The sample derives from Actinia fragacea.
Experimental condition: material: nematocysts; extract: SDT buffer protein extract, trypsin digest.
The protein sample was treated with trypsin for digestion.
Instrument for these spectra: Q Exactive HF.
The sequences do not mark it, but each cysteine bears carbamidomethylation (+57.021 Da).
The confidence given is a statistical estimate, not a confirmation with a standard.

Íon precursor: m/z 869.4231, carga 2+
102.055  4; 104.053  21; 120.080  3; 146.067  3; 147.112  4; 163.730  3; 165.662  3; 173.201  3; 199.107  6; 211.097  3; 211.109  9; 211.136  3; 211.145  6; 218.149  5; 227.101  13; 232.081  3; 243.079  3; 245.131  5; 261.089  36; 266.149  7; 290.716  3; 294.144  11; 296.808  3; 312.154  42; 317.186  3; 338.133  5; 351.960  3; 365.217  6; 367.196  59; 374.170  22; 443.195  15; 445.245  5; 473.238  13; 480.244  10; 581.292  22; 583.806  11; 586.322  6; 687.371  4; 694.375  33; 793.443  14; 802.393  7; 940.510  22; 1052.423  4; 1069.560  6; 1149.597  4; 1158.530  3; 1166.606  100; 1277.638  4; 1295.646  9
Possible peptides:
1. [Gln->pyro-Glu]-QSLMEPEFVITDFAK 99%
Modifications: cyclisation to pyroglutamate on the N-terminus; Chemical formula: C80H120N16O25S; Monoisotopic mass: 1736.8331 Da; Mass error: -0.8 ppm; Explained intensity: 76%; Cleavages seen: 12 of 14; Source protein: E1 ubiquitin-activating enzyme (LOC116294644, A0A6P8HP33); Position in protein: 314-328; Observed mass: 1736.832 Da; Order not fixed by the main ion series: Q1-L3
Assignments:
102.06 → immonium E
104.05 → immonium M
120.08 → immonium F
147.11 → y1
199.11 → internal EP-CO
218.15 → y2
227.10 → internal EP
243.08 → internal ME-H2O
245.13 → internal LM
261.09 → internal ME
294.14 → b3-H2O
312.15 → b3
365.22 → y3
374.17 → internal PEF
443.20 → b4
473.24 → internal PEFV
480.24 → y4
581.29 → y5
583.81 → y10++
586.32 → internal PEFVI
687.37 → internal PEFVIT
694.38 → y6
793.44 → y7
940.51 → y8
1069.56 → y9
1166.61 → y10
1277.64 → y11-H2O
1295.65 → y11